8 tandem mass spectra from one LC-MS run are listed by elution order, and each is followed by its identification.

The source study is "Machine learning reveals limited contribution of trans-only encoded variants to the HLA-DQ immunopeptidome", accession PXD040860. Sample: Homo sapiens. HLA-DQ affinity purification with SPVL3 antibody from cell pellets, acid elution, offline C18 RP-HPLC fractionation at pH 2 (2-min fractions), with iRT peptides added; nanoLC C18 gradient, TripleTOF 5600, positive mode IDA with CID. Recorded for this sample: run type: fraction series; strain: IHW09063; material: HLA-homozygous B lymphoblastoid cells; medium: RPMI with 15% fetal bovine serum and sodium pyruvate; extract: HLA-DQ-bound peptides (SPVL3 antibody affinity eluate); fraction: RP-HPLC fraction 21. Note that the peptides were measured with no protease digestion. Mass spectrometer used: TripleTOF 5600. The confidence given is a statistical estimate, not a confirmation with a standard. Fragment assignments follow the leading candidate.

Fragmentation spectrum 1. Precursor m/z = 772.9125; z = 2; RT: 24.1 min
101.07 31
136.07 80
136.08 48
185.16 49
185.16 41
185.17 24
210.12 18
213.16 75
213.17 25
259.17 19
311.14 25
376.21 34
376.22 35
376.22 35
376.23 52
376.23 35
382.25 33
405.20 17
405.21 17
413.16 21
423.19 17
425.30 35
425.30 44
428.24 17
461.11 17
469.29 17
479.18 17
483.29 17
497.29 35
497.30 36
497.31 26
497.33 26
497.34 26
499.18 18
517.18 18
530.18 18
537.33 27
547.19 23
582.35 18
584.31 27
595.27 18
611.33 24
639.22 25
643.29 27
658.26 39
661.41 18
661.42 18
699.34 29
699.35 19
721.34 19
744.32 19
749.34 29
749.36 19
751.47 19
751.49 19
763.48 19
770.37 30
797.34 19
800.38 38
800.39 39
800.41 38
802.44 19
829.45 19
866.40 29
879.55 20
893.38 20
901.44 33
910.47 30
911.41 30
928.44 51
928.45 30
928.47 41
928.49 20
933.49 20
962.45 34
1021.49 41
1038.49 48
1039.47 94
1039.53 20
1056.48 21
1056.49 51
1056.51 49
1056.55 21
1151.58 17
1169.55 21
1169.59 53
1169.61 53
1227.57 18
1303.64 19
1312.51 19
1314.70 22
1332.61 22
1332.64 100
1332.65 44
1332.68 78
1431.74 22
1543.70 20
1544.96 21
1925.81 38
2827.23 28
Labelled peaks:
imm(Q): 101.07
imm(Y): 136.07
a2: 185.16
b2: 213.16
b3: 376.22
y3: 382.25
y4: 469.29
y5: 584.31
y6: 699.34
y7: 800.38
b7-17: 829.45
y8-17: 911.41
y8: 928.44
y9-18: 1038.49
y9-17: 1039.47
y9: 1056.49
y10-18: 1151.58
y10: 1169.59
y11: 1332.65
y12: 1431.74
Peptide: LVYIQQTDDSLIH
Estimated confidence: probable
Chemical formula: C69H109N17O23
Source protein: Proteasomal ubiquitin receptor ADRM1 (ADRM1, Q16186)
Protein's organism: Homo sapiens
Order taken from the database: L11-H13

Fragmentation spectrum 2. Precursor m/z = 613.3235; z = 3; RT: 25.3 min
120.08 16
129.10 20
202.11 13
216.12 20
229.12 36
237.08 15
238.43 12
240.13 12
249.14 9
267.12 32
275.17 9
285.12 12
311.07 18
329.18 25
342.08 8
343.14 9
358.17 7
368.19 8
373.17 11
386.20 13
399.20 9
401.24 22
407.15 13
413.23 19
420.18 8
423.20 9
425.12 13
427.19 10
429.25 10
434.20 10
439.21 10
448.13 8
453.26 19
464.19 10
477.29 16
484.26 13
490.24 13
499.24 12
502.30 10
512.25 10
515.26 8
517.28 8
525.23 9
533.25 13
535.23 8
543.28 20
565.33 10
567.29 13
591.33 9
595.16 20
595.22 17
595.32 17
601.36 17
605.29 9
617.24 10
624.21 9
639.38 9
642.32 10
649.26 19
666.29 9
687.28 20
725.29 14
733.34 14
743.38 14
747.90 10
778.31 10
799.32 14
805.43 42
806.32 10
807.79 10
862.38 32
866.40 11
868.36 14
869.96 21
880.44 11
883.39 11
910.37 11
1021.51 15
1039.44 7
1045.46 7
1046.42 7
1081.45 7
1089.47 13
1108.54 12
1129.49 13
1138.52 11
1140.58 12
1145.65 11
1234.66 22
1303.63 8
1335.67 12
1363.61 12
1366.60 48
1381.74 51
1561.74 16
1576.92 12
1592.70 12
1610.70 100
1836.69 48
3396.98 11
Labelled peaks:
imm(F): 120.08
b2: 229.12
y2: 275.17
y3-17: 386.20
b4-18: 439.21
y4: 502.30
b9(2+): 512.25
y9-17(2+): 515.26
y10(2+): 567.29
y5: 601.36
y13(2+): 747.90
y14(2+): 805.43
y15(2+): 869.96
b10: 1138.52
y11: 1234.66
y12: 1381.74
Peptide: VEDIFTSCKDVVVQKQ
Estimated confidence: secure
Chemical formula: C80H132N20O27S
Source protein: 26S proteasome non-ATPase regulatory subunit 2 (PSMD2, Q13200)
Protein's organism: Homo sapiens
Order taken from the database: S7-K9, V13-Q14, K15-Q16

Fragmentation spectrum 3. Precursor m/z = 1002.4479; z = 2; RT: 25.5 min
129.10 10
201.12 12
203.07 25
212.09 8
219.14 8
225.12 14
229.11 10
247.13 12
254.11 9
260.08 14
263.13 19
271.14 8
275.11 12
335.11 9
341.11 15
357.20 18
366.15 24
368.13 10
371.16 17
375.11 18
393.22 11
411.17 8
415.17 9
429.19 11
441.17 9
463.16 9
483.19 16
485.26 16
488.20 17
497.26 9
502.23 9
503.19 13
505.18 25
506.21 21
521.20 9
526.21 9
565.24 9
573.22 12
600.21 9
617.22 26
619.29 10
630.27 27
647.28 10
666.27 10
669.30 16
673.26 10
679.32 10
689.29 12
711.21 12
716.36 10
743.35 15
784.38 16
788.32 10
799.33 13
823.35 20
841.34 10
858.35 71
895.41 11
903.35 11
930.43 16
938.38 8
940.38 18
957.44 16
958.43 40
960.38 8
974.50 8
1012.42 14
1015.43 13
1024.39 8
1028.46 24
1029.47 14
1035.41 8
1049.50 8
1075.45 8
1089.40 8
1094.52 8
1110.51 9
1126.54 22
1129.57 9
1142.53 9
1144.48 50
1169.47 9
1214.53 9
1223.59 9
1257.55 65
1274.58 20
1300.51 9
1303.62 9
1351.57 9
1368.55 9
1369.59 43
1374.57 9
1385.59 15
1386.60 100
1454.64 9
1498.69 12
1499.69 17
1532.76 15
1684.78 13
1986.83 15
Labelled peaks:
b2-17: 225.12
y2-18: 229.11
y2: 247.13
DSG internal: 260.08
DSGD internal: 375.11
b4-18: 485.26
y5-18: 488.20
y5: 506.21
y6: 619.29
b6: 743.35
b7-17: 841.34
b7: 858.35
b8-17: 940.38
b8: 957.44
y9-18: 958.43
b9: 1028.46
y10-18: 1029.47
b11: 1257.55
b12-17: 1368.55
b12: 1385.59
b13: 1498.69
b13+i: 1499.69
Peptide: IQNFCHDVADNQIDSGDL
Estimated confidence: probable
Chemical formula: C83H126N24O32S
Source protein: Golgi apparatus protein 1 (GLG1, Q92896)
Protein's organism: Homo sapiens
Order taken from the database: I1-H6, D10-N11, D14-G16, D17-L18

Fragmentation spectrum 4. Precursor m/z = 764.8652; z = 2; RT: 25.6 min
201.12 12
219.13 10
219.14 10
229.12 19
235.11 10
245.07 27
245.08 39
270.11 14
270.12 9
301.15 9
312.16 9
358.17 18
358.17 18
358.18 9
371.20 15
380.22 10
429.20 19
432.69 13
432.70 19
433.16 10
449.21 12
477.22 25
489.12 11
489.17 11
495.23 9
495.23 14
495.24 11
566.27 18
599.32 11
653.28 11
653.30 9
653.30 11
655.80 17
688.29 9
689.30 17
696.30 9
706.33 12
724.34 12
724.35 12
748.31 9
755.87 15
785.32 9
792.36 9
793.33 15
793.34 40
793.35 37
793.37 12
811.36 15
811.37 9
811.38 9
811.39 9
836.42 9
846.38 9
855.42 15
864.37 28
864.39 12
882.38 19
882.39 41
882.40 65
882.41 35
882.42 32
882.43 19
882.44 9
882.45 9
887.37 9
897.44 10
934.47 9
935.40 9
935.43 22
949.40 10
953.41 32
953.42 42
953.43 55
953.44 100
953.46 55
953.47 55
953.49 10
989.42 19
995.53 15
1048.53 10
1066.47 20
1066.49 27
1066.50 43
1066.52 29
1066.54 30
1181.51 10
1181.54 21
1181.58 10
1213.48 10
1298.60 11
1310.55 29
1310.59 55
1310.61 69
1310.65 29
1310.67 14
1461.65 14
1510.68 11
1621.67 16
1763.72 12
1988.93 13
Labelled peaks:
y2-18: 201.12
y2: 219.13
PGD internal: 270.11
ASAA internal: 301.15
LDE internal: 358.17
AALD internal: 371.20
ALDE internal: 429.20
PAGPGD internal: 495.23
b7: 566.27
b8: 653.30
b9-18: 706.33
b9: 724.34
prec-18(2+): 755.87
b10-18: 793.35
b10: 811.36
b11-18: 864.39
b11: 882.40
b12-18: 935.43
b12: 953.43
b13-18: 1048.53
b13: 1066.52
b14: 1181.54
b15: 1310.59
Peptide: APAGPGDSASAALDELS
Estimated confidence: secure
Chemical formula: C63H101N17O27
Source protein: NIPA-like protein 2 (NIPAL2, Q9H841)
Protein's organism: Homo sapiens
Order taken from the database: A1-D7, L16-S17

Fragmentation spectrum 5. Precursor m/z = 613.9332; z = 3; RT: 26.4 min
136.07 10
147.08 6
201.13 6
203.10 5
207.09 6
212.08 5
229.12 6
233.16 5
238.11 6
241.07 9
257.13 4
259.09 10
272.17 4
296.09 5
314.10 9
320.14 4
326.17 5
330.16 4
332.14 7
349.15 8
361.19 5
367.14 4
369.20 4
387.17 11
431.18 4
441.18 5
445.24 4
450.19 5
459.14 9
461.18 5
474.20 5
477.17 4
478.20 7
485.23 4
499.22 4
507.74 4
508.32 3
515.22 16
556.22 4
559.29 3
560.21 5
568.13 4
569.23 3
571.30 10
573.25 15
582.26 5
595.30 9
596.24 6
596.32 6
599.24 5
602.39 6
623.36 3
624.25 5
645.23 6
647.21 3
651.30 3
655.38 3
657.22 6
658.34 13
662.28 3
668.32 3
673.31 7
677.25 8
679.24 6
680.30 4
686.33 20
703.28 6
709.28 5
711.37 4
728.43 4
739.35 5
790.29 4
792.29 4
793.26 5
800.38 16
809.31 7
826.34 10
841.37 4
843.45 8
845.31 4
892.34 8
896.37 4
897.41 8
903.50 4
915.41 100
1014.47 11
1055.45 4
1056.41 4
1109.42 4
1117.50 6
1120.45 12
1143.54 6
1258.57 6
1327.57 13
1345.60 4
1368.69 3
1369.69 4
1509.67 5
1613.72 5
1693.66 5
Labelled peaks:
imm(Y): 136.07
y1: 147.08
VE-28 internal: 201.13
VE internal: 229.12
y2-18: 257.13
b3: 387.17
VEDS internal: 431.18
y4-17: 478.20
b8-17(2+): 499.22
b8(2+): 507.74
b4-17: 556.22
DRWI internal: 571.30
b4: 573.25
y5: 582.26
a5: 658.34
b5-18: 668.32
b11(2+): 673.31
b5: 686.33
b6: 800.38
y7-17: 809.31
y7: 826.34
b7-18: 897.41
b7: 915.41
b8: 1014.47
b9: 1143.54
b10: 1258.57
b11-18: 1327.57
b11: 1345.60
Peptide: DDRWINDVEDSYGQQ
Estimated confidence: secure
Chemical formula: C77H110N22O31
Source protein: Sodium/potassium-transporting ATPase subunit alpha-1 (ATP1A1, P05023)
Protein's organism: Homo sapiens
Order taken from the database: D1-R3, Y12-Q14

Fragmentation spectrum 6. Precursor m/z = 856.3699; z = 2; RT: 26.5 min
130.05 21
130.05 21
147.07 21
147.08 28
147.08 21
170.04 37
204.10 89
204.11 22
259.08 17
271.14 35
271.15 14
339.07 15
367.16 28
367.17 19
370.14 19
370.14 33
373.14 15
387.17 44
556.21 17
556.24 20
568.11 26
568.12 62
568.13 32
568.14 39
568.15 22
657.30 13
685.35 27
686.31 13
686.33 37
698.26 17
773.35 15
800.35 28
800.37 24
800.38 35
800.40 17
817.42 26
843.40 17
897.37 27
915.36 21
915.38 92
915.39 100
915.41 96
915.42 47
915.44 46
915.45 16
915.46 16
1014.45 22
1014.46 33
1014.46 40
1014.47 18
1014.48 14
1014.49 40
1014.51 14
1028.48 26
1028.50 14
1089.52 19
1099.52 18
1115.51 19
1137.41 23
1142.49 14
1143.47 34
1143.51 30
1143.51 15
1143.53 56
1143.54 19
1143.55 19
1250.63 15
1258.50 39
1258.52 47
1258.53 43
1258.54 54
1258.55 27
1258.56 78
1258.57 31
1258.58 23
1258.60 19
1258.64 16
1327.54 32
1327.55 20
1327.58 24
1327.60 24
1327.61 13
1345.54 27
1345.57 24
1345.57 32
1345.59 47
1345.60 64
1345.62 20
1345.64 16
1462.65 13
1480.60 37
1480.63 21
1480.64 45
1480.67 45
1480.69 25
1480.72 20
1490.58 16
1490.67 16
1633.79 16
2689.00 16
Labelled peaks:
y1-17: 130.05
y1: 147.08
y2: 204.10
y3: 367.16
b3-17: 370.14
b3: 387.17
b4-17: 556.21
b5: 686.33
y6: 698.26
b6: 800.37
b7-18: 897.37
b7: 915.39
b8: 1014.46
a9: 1115.51
b9: 1143.51
b10: 1258.54
b11-18: 1327.55
b11: 1345.57
Peptide: DDRWINDVEDSYGQ
Estimated confidence: secure
Chemical formula: C72H102N20O29
Source protein: Sodium/potassium-transporting ATPase subunit alpha-1 (ATP1A1, P05023)
Protein's organism: Homo sapiens
Order taken from the database: D1-R3, W4-I5

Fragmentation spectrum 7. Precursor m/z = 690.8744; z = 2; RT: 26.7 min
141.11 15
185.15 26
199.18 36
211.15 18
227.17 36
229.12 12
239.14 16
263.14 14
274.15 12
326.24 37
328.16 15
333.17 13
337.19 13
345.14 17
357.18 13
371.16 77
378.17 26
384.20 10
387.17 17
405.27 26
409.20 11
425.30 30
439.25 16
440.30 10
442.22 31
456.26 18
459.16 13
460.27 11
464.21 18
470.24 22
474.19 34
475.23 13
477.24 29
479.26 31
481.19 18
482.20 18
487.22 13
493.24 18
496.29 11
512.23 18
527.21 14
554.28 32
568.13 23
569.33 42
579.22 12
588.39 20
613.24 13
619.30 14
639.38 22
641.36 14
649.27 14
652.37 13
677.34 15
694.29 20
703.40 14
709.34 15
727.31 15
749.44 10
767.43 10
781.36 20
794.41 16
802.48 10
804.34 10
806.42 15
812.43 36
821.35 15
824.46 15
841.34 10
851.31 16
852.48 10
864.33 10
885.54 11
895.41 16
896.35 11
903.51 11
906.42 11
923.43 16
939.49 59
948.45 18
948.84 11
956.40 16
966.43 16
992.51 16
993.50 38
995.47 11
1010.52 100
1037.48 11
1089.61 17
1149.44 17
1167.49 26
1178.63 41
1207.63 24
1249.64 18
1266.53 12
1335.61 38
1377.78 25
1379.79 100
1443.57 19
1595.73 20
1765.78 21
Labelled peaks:
b3: 326.24
SADA internal: 345.14
LNE internal: 357.18
PSAD internal: 371.16
b4: 440.30
b5: 569.33
y9-18: 794.41
b8-18: 806.42
y9: 812.43
b8: 824.46
y10-18: 923.43
b9: 939.49
b10-18: 992.51
b10-17: 993.50
b10: 1010.52
y11-18: 1037.48
b11-18: 1089.61
b12: 1178.63
b13: 1249.64
Peptide: VILNEPSADAPAAL
Estimated confidence: secure
Chemical formula: C61H101N15O21
Source protein: Integral membrane protein 2B (ITM2B, Q9Y287)
Protein's organism: Homo sapiens
Order taken from the database: V1-L3, P6-A8, P11-A12
Probable second peptide in the scan: IIVVYDVTDQES, 2+, precursor 690.85. Ions: b5 588.39, b6 703.40, b7 802.48, y8 956.40

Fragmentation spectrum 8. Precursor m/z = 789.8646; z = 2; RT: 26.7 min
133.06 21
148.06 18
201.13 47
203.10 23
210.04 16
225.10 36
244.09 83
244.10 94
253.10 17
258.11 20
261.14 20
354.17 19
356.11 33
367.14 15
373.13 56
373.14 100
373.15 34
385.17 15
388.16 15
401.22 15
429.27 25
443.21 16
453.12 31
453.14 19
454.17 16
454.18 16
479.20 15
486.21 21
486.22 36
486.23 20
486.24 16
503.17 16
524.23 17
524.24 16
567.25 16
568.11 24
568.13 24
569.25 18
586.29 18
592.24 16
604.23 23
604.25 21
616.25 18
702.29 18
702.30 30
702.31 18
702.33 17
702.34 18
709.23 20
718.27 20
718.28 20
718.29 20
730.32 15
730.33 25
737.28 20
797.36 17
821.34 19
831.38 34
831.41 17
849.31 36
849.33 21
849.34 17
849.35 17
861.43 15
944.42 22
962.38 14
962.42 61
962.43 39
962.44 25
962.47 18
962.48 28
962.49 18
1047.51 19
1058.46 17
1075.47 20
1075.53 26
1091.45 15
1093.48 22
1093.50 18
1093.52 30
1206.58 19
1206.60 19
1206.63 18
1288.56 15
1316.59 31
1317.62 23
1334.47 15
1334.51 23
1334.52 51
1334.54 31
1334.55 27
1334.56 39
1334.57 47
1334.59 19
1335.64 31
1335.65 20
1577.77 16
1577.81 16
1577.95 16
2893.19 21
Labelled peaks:
b2: 244.09
b3-17: 356.11
b3: 373.14
b4: 486.22
b6: 718.29
y7: 861.43
y8-18: 944.42
y8: 962.47
y9-18: 1075.47
y9: 1093.50
y10: 1206.58
y11-18: 1317.62
b11: 1334.52
y11: 1335.64
Peptide: DQELMTYSHDNII
Estimated confidence: secure
Chemical formula: C67H103N17O25S
Source protein: Guanine nucleotide-binding protein G(I)/G(S)/G(T) subunit beta-1 (GNB1, P62873)
Protein's organism: Homo sapiens
Order taken from the database: D1-Q2, Y7-N11